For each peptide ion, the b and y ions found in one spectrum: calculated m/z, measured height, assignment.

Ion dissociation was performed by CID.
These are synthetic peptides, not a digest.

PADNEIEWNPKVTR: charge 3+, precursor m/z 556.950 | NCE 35
169.097(3) [b(2)],
175.119(1) [y(1)],
188.121(1) [y(3)++],
252.169(1) [y(4)++],
276.167(3) [y(2)],
284.124(9) [b(3)],
300.695(14) [y(5)++],
357.716(5) [y(6)++],
375.235(8) [y(3)],
398.167(3) [b(4)],
450.756(30) [y(7)++],
503.330(3) [y(4)],
515.277(13) [y(8)++],
527.210(10) [b(5)],
571.819(33) [y(9)++],
600.383(27) [y(5)],
636.341(14) [y(10)++],
640.294(4) [b(6)],
693.362(24) [y(11)++],
697.341(3) [b(12)++],
714.426(8) [y(6)],
747.865(1) [b(13)++],
750.876(100) [y(12)++],
769.336(11) [b(7)],
786.394(66) [y(13)++],
900.505(8) [y(7)],
955.416(2) [b(8)],
1029.548(5) [y(8)],
1069.458(2) [b(9)],
1142.632(1) [y(9)],
1166.511(1) [b(10)],
1271.674(1) [y(10)]

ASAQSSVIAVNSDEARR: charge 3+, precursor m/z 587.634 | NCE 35
166.114(1) [y(2)++],
175.119(1) [y(1)],
201.632(1) [y(3)++],
230.114(1) [b(3)],
266.154(1) [y(4)++],
331.220(1) [y(2)],
358.172(4) [b(4)],
367.183(1) [y(6)++],
402.257(1) [y(3)],
424.204(2) [y(7)++],
445.204(2) [b(5)],
473.739(4) [y(8)++],
509.257(6) [y(9)++],
531.300(1) [y(4)],
532.236(2) [b(6)],
565.799(13) [y(10)++],
615.333(10) [y(11)++],
631.305(1) [b(7)],
646.327(1) [y(5)],
658.849(36) [y(12)++],
702.365(100) [y(13)++],
733.359(1) [y(6)],
744.389(1) [b(8)],
766.395(59) [y(14)++],
793.892(3) [b(16)++],
801.913(74) [y(15)++],
815.426(1) [b(9)],
845.429(9) [y(16)++],
847.402(1) [y(7)],
914.494(1) [b(10)],
946.470(1) [y(8)],
1017.507(1) [y(9)],
1028.537(1) [b(11)],
1115.569(1) [b(12)],
1229.660(1) [y(11)],
1230.596(1) [b(13)],
1359.639(1) [b(14)],
1430.676(1) [b(15)]

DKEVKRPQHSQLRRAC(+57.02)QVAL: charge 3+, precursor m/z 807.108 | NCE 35
244.129(1) [b(2)],
302.207(1) [y(3)],
373.172(10) [b(3)],
409.221(1) [y(7)++],
427.248(2) [b(7)++],
430.266(1) [y(4)],
472.240(6) [b(4)],
487.272(1) [y(8)++],
491.277(1) [b(8)++],
559.807(4) [b(9)++],
600.335(4) [b(5)],
603.323(3) [b(10)++],
607.843(8) [y(10)++],
651.359(8) [y(11)++],
661.334(8) [y(6)],
667.352(8) [b(11)++],
723.894(10) [b(12)++],
756.436(15) [b(6)],
783.918(11) [y(13)++],
817.435(6) [y(7)],
832.444(100) [y(14)++],
853.489(4) [b(7)],
879.995(8) [b(14)++],
910.495(16) [y(15)++],
915.514(5) [b(15)++],
973.536(4) [y(8)],
974.542(4) [y(16)++],
981.548(1) [b(8)],
995.529(7) [b(16)++],
1024.076(13) [y(17)++],
1059.558(4) [b(17)++],
1088.598(8) [y(18)++],
1118.607(8) [b(9)],
1205.639(2) [b(10)],
1301.711(2) [y(11)],
1333.697(1) [b(11)],
1438.770(1) [y(12)],
1566.828(1) [y(13)],
1602.882(1) [b(13)]

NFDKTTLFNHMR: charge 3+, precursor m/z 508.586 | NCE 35
153.583(1) [y(2)++],
175.119(8) [y(1)],
222.113(4) [y(3)++],
253.124(2) [b(4)++],
262.119(13) [b(2)],
279.134(6) [y(4)++],
306.159(13) [y(2)],
352.668(21) [y(5)++],
354.172(1) [b(6)++],
377.146(12) [b(3)],
409.211(32) [y(6)++],
410.714(2) [b(7)++],
443.218(20) [y(3)],
459.734(13) [y(7)++],
484.248(5) [b(8)++],
505.241(1) [b(4)],
510.258(1) [y(8)++],
541.269(4) [b(9)++],
557.261(34) [y(4)],
574.306(24) [y(9)++],
606.288(3) [b(5)],
631.819(100) [y(10)++],
675.319(4) [b(11)++],
704.330(24) [y(5)],
705.353(34) [y(11)++],
707.336(7) [b(6)],
817.414(9) [y(6)],
820.420(10) [b(7)],
918.461(3) [y(7)],
967.488(2) [b(8)],
1019.509(2) [y(8)],
1081.531(1) [b(9)]

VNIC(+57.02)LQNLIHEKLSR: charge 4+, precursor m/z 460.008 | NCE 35
131.579(1) [y(2)++],
168.448(1) [y(4)+++],
175.119(1) [y(1)],
188.121(1) [y(3)++],
211.462(1) [y(5)+++],
214.119(32) [b(2)],
252.169(1) [y(4)++],
257.149(1) [y(6)+++],
262.151(2) [y(2)],
294.843(1) [y(7)+++],
316.690(2) [y(5)++],
327.203(13) [b(3)],
332.538(2) [y(8)+++],
370.552(6) [y(9)+++],
375.235(3) [y(3)],
385.219(11) [y(6)++],
413.239(19) [y(10)+++],
441.761(71) [y(7)++],
487.233(23) [b(4)],
488.266(6) [b(12)+++],
498.303(34) [y(8)++],
503.330(3) [y(4)],
555.325(100) [y(9)++],
600.317(17) [b(5)],
603.327(2) [b(10)++],
619.354(27) [y(10)++],
632.373(3) [y(5)],
667.848(5) [b(11)++],
675.896(19) [y(11)++],
728.376(4) [b(6)],
731.895(1) [b(12)++],
755.912(19) [y(12)++],
769.432(1) [y(6)],
788.437(1) [b(13)++],
812.454(1) [y(13)++],
831.953(1) [b(14)++],
842.419(10) [b(7)],
869.475(1) [y(14)++],
882.516(1) [y(7)],
955.503(1) [b(8)],
1068.587(1) [b(9)],
1205.646(1) [b(10)]

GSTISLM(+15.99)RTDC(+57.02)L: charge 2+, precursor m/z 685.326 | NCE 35
246.108(5) [b(3)],
292.133(24) [y(2)],
359.193(15) [b(4)],
406.175(5) [y(6)++],
407.159(16) [y(3)],
446.225(9) [b(5)],
462.717(4) [y(7)++],
482.250(16) [b(9)++],
506.234(10) [y(8)++],
508.207(22) [y(4)],
559.309(17) [b(6)],
562.776(21) [y(9)++],
613.299(40) [y(10)++],
619.779(72) [b(11)++],
664.308(71) [y(5)],
706.344(9) [b(7)],
811.344(49) [y(6)],
862.445(31) [b(8)],
924.428(28) [y(7)],
963.493(28) [b(9)],
1011.460(100) [y(8)],
1078.520(51) [b(10)],
1124.544(11) [y(9)],
1225.592(2) [y(10)],
1238.550(3) [b(11)],
1312.624(1) [y(11)]

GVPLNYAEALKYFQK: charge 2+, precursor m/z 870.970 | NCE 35
254.150(1) [b(3)],
275.171(1) [y(2)],
367.234(1) [b(4)],
422.240(2) [y(3)],
449.263(1) [y(7)++],
481.277(1) [b(5)],
549.303(1) [y(9)++],
578.822(1) [b(11)++],
585.303(6) [y(4)],
630.835(1) [y(10)++],
644.340(1) [b(6)],
660.353(2) [b(12)++],
687.856(6) [y(11)++],
713.398(5) [y(5)],
715.377(1) [b(7)],
733.888(1) [b(13)++],
744.398(1) [y(12)++],
792.925(100) [y(13)++],
797.917(1) [b(14)++],
826.482(5) [y(6)],
842.459(2) [y(14)++],
844.420(2) [b(8)],
897.519(5) [y(7)],
915.457(1) [b(9)],
1026.562(5) [y(8)],
1028.541(3) [b(10)],
1097.599(9) [y(9)],
1156.636(1) [b(11)],
1260.662(5) [y(10)],
1319.699(2) [b(12)],
1374.705(4) [y(11)],
1466.768(2) [b(13)],
1487.789(1) [y(12)],
1584.842(2) [y(13)],
1594.826(2) [b(14)]

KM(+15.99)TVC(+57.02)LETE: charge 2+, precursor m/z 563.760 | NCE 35
249.108(46) [y(2)],
276.138(3) [b(2)],
318.646(1) [b(5)++],
375.188(2) [b(6)++],
377.185(3) [b(3)],
378.151(10) [y(3)],
439.709(9) [b(7)++],
476.254(41) [b(4)],
490.233(47) [b(8)++],
491.235(43) [y(4)],
636.284(17) [b(5)],
651.265(28) [y(5)],
749.368(36) [b(6)],
750.334(15) [y(6)],
851.382(6) [y(7)],
878.411(100) [b(7)],
979.459(40) [b(8)],
998.417(6) [y(8)]

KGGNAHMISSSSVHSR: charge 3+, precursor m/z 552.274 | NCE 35
175.119(4) [y(1)],
179.098(1) [b(4)++],
186.124(1) [b(2)],
200.109(2) [y(3)++],
214.616(1) [b(5)++],
243.145(1) [b(3)],
249.643(2) [y(4)++],
262.151(29) [y(2)],
283.146(13) [b(6)++],
293.159(1) [y(5)++],
336.675(5) [y(6)++],
348.666(38) [b(7)++],
357.188(2) [b(4)],
380.191(6) [y(7)++],
399.210(17) [y(3)],
405.208(45) [b(8)++],
423.707(13) [y(8)++],
428.225(6) [b(5)],
448.724(24) [b(9)++],
480.249(31) [y(9)++],
492.240(17) [b(10)++],
498.278(17) [y(4)],
545.769(59) [y(10)++],
565.284(23) [b(6)],
579.272(5) [b(12)++],
585.310(22) [y(5)],
614.299(6) [y(11)++],
628.806(11) [b(13)++],
672.342(34) [y(6)],
696.325(38) [b(7)],
697.336(39) [b(14)++],
706.839(6) [y(13)++],
735.349(7) [y(14)++],
740.852(8) [b(15)++],
759.374(24) [y(7)],
763.860(100) [y(15)++],
809.409(6) [b(8)],
846.406(59) [y(8)],
896.441(2) [b(9)],
959.490(18) [y(9)],
983.473(1) [b(10)],
1070.505(1) [b(11)],
1090.531(2) [y(10)],
1157.537(1) [b(12)],
1298.627(1) [y(12)]

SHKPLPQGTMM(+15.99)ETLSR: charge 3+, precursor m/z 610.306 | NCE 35
175.119(2) [y(1)],
177.100(1) [b(3)++],
188.121(1) [y(3)++],
225.098(35) [b(2)],
262.151(11) [y(2)],
282.169(2) [b(5)++],
303.166(6) [y(5)++],
353.193(17) [b(3)],
375.235(11) [y(3)],
394.724(13) [b(7)++],
423.235(10) [b(8)++],
442.204(19) [y(7)++],
450.246(5) [b(4)],
473.759(17) [b(9)++],
476.283(22) [y(4)],
492.728(22) [y(8)++],
521.239(20) [y(9)++],
539.279(39) [b(10)++],
563.330(36) [b(5)],
585.268(13) [y(10)++],
605.325(14) [y(5)],
633.794(100) [y(11)++],
660.383(14) [b(6)],
677.318(17) [b(12)++],
690.336(7) [y(12)++],
727.842(18) [b(13)++],
738.863(38) [y(13)++],
752.361(45) [y(6)],
784.384(28) [b(14)++],
788.441(16) [b(7)],
802.910(88) [y(14)++],
827.900(12) [b(15)++],
845.463(12) [b(8)],
871.440(4) [y(15)++],
883.401(23) [y(7)],
946.510(12) [b(9)],
984.449(11) [y(8)],
1041.470(31) [y(9)],
1077.551(3) [b(10)],
1169.529(2) [y(10)],
1266.582(1) [y(11)],
1379.666(1) [y(12)]

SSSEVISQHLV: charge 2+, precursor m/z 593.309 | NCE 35
175.071(1) [b(2)],
231.170(5) [y(2)],
262.103(1) [b(3)],
292.164(1) [y(5)++],
368.229(16) [y(3)],
391.146(8) [b(4)],
398.240(1) [y(7)++],
478.228(41) [b(9)++],
490.214(35) [b(5)],
496.288(12) [y(4)],
506.277(23) [y(9)++],
534.770(52) [b(10)++],
583.320(100) [y(5)],
603.298(20) [b(6)],
690.330(6) [b(7)],
696.404(71) [y(6)],
795.472(27) [y(7)],
818.389(5) [b(8)],
924.515(9) [y(8)],
955.448(17) [b(9)],
1011.547(7) [y(9)],
1068.532(4) [b(10)],
1098.579(1) [y(10)]

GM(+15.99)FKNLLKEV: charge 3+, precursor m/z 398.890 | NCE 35
118.086(2) [y(1)],
188.116(8) [y(3)++],
205.064(9) [b(2)],
240.617(2) [b(4)++],
244.658(6) [y(4)++],
247.129(1) [y(2)],
297.639(4) [b(5)++],
301.200(10) [y(5)++],
352.133(4) [b(3)],
354.181(31) [b(6)++],
358.221(4) [y(6)++],
375.224(44) [y(3)],
410.723(7) [b(7)++],
422.269(5) [y(7)++],
480.228(7) [b(4)],
488.308(75) [y(4)],
495.803(100) [y(8)++],
539.292(23) [b(9)++],
569.320(1) [y(9)++],
594.270(16) [b(5)],
601.392(5) [y(5)],
707.354(11) [b(6)],
715.435(2) [y(6)],
820.439(1) [b(7)],
843.530(1) [y(7)]